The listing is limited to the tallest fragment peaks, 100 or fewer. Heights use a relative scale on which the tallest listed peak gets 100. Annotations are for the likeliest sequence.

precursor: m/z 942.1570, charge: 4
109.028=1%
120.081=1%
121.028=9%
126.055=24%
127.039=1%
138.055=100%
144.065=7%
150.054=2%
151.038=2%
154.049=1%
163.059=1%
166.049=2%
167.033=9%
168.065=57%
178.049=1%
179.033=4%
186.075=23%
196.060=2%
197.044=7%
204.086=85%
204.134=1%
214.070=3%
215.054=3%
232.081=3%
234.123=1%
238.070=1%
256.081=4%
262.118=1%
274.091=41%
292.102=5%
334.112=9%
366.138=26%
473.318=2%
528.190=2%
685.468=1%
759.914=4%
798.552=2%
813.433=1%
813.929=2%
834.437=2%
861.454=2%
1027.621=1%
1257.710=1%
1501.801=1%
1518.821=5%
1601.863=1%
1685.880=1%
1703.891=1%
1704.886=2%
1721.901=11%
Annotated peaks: 138.055 is HexNAc fragment oxonium, 204.086 is HexNAc oxonium, 168.065 is HexNAc-2H2O oxonium, 274.091 is NeuAc-H2O oxonium, 366.138 is HexHexNAc oxonium, 186.075 is HexNAc-H2O oxonium, 1721.901 is Y1+, 144.065 is HexNAc fragment oxonium, 1518.821 is Y0+, 292.102 is NeuAc oxonium, 759.914 is Y0++, 798.552 is y7+, 861.454 is Y1++, 473.318 is y4+, 528.190 is Hex2HexNAc oxonium, 1257.710 is y11+, 234.123 is a2+, 262.118 is b2+, 1027.621 is y9+, 120.081 is immonium F, 204.134 is y2+, 685.468 is y6+
Best hit: N[Glycan:HexNAc5Hex4NeuAc2]FTENDLLVRIGK with an M+1 precursor
Est. probability: 90%
Monoisotopic mass: 3763.6192 Da | Bond coverage: 6 of 12 | Observed mass: 3764.599 Da (M+1 peak) | Residues the ladder does not order: N1-F2, T3-E4, N5-D6, L8-V9, R10-I11, G12-K13

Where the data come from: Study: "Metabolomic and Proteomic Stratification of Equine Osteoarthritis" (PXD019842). Derived from Equus caballus. Sample details: material: synovial fluid; extract: ProteoMiner depleted. Digestion protease: trypsin. The instrument was Q Exactive.